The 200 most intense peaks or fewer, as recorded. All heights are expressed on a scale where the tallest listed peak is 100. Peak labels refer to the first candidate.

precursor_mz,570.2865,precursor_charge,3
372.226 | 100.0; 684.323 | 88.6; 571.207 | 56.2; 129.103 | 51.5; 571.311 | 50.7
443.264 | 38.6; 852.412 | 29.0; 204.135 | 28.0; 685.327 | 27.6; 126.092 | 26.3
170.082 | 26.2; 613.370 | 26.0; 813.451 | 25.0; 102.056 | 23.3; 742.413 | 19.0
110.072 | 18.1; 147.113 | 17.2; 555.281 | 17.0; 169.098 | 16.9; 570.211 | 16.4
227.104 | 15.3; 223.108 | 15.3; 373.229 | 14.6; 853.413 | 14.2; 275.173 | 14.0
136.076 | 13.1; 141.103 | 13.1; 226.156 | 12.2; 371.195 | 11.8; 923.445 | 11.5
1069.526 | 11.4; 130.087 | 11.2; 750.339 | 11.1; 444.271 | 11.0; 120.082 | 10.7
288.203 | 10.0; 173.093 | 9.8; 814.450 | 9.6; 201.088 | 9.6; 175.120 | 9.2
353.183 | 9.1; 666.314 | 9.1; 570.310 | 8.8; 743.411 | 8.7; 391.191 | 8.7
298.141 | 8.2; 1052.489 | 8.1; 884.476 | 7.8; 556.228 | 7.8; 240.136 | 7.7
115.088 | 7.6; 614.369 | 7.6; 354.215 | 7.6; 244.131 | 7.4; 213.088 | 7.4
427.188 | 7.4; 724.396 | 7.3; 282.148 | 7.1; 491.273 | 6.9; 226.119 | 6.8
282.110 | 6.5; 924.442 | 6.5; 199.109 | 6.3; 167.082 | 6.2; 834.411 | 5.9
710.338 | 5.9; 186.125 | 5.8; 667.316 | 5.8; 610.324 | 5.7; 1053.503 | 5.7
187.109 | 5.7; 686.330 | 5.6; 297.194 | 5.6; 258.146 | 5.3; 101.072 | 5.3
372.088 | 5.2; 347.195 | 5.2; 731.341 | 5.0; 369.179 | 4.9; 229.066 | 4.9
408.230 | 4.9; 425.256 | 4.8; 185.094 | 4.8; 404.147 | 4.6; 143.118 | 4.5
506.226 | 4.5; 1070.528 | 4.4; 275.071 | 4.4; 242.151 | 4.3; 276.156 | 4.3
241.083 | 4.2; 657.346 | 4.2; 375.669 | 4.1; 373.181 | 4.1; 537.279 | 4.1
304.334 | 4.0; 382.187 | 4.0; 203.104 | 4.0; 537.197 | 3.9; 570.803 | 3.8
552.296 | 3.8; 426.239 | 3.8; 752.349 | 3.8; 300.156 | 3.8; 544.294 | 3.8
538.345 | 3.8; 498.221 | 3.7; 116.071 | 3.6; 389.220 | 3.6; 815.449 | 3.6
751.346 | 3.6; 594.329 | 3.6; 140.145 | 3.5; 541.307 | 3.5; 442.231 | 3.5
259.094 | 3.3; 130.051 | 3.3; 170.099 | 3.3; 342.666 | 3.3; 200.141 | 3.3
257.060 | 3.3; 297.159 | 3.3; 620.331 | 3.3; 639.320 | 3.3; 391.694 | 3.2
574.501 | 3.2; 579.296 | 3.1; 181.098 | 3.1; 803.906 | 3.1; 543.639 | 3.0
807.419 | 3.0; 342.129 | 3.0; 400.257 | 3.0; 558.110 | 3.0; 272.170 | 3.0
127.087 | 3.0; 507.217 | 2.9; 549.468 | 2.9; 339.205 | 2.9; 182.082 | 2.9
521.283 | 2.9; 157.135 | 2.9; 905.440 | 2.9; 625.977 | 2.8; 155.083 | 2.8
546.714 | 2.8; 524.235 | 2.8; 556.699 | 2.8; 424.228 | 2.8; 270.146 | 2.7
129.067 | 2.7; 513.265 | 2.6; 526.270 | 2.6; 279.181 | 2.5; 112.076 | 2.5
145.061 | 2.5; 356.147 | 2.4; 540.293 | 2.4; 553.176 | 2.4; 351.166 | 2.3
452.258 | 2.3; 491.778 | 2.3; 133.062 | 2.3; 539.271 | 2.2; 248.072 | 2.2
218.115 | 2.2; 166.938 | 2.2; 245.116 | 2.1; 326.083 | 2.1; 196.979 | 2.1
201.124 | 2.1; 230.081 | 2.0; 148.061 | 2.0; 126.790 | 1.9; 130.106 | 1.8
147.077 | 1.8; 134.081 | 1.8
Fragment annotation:
- imm(E), 102.056
- y1-H2O, 129.103
- y1-NH3, 130.087
- y1-H2O 13C, 130.106
- y1, 147.113
- y2-H2O, 186.125
- y2-NH3, 187.109
- y2, 204.135
- internal PAG, 226.119
- b2, 226.156
- internal PAA, 240.136
- y3-NH3, 258.146
- y3, 275.173
- b3-H2O, 279.181
- internal APAG, 297.159
- b3, 297.194
- internal PAE, 298.141
- b6(2+), 342.666
- y4-H2O, 354.215
- internal EEP, 356.147
- internal EPAA, 369.179
- y4, 372.226
- y4 13C, 373.229
- b7-H2O(2+), 382.187
- b7(2+), 391.191
- b7(2+) 13C, 391.694
- b4-H2O, 408.230
- b4, 426.239
- internal PAEE, 427.188
- y5, 443.264
- y5 13C, 444.271
- y10(2+), 513.265
- b5, 555.281
- internal PAEEE, 556.228
- b6-H2O, 666.314
- b6-H2O 13C, 667.316
- b6, 684.323
- b6 13C, 685.327
- b6 13C2, 686.330
- b8-H2O, 834.411
- b8, 852.412
- b8 13C, 853.413
- b9-H2O, 905.440
- b9, 923.445
- b9 13C, 924.442
- b10, 1052.489
- b10 13C, 1053.503
Ranked matches:
1) KPAEEEPAAEK(+86.00)APAGK (99%)
Chemical formula: C73H117N19O28 | Intensity explained: 44% | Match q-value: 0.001 | Order not fixed by the main ion series: K1-P2

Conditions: Organism: Zea mays. Qualitative survey of lysine malonylation in maize young leaves. Leaf protein pooled from three plants was digested, fractionated and enriched with an anti-malonyllysine antibody, then analysed by LC-MS/MS to map malonylation sites; there is no comparison between conditions. Urea extraction of leaf protein, TCA precipitation, trypsin digestion, high-pH reversed-phase fractionation, anti-malonyllysine antibody enrichment; EASY-nLC 1000 nanoLC with Q Exactive Plus, data-dependent MS/MS. Experimental condition: strain: Qingnong-11; material: young leaves; time: four-leaf stage; setting: greenhouse, 25 °C; extract: anti-malonyllysine antibody enrichment of tryptic peptides. Proteins were cut into peptides with trypsin. Precursors were fragmented using HCD; instrument: Q Exactive Plus.